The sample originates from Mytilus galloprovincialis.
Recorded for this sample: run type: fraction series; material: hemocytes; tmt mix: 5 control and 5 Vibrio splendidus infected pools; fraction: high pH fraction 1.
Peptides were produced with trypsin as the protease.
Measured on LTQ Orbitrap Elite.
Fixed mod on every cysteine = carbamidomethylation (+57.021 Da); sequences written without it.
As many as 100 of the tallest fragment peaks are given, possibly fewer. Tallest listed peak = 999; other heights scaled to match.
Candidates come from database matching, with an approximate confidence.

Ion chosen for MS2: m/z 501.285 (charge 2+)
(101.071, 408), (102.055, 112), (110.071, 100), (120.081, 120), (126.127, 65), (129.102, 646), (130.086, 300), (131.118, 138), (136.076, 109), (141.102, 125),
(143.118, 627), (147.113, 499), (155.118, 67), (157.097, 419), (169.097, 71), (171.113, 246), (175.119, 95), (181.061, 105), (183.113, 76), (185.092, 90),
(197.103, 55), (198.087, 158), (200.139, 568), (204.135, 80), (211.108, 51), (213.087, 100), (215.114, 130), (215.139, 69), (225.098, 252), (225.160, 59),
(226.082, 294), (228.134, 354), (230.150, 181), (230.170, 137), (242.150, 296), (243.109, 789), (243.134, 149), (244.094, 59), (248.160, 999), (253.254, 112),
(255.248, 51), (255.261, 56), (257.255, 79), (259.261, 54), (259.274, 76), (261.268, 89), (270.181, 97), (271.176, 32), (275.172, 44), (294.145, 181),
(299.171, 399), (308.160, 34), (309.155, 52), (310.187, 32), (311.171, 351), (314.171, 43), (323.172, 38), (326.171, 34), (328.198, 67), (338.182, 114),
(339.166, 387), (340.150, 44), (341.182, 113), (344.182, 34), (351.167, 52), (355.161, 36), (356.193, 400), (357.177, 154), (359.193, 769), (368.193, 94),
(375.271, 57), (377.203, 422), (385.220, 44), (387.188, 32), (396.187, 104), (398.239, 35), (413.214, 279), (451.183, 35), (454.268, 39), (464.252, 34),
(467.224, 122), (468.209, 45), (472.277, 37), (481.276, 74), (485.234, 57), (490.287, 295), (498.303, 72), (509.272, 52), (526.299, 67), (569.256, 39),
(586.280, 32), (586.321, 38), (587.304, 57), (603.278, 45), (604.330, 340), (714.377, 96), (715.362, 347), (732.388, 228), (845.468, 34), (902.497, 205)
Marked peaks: y(1) at 147.113; y(2) at 248.160; y(3) at 377.203; y(4) at 490.287; y(5) at 604.330; y(6) at 732.388; y(7) at 845.468; y(8) at 902.497; b(2) at 157.097; b(3) at 270.181; b(4) at 398.239; y(1)-NH3 at 130.086; y(2)-H2O at 230.150; y(3)-H2O at 359.193; y(4)-H2O at 472.277; y(5)-H2O at 586.321; y(5)-NH3 at 587.304; y(6)-H2O at 714.377; y(6)-NH3 at 715.362; a(2) at 129.102; internal GLQ at 299.171; internal IET-H2O at 326.171; internal NIE-H2O at 339.166; internal IET at 344.182; internal LQN at 356.193; internal NIE at 357.177; internal GLQN at 413.214; internal QNIE at 485.234; imm. Q at 101.071; imm. E at 102.055
First choice: VGLQNIETK (confidence 0.99)
Mods: none | Matched intensity: 50% | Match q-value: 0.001